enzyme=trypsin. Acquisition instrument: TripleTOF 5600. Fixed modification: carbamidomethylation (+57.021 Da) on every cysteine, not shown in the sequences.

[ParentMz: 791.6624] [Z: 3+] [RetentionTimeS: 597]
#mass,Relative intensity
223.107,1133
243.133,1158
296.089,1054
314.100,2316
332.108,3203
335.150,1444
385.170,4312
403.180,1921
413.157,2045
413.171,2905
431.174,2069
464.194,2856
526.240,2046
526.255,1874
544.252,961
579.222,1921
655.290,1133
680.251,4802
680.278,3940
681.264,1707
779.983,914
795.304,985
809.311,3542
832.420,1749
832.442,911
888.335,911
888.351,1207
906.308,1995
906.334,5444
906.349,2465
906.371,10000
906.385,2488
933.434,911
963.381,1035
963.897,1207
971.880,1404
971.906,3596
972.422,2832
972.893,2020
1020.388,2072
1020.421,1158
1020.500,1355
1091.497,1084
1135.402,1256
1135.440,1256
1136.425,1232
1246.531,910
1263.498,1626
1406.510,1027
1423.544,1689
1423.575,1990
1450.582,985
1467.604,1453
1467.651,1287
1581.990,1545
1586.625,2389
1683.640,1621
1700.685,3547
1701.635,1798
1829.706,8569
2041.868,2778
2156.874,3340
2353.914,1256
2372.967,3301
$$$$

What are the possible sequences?
ESDVLENYCKDNPETDECR [confident]

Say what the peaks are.
LE internal at 243.13; b3-H2O at 314.10; b3 at 332.11; y2 at 335.15; a4 at 403.18; b4-H2O at 413.17; b4 at 431.17; y3 at 464.19; b5-H2O at 526.26; b5 at 544.25; y4 at 579.22; b6-H2O at 655.29; y5 at 680.28; y6 at 809.31; y7-H2O at 888.35; y14-H2O 2+ at 906.35; y7 at 906.37; y15-NH3 2+ at 963.38; y15 2+ at 971.91; y8 at 1020.42; y9 at 1135.44; y11-NH3 at 1406.51; y11 at 1423.54; b12-NH3 at 1450.58; b12 at 1467.60; y12 at 1586.63; y13-NH3 at 1683.64; y13 at 1700.69; y14 at 1829.71; y16 at 2041.87; y17 at 2156.87; p at 2372.97

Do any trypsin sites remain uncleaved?
1, after K10.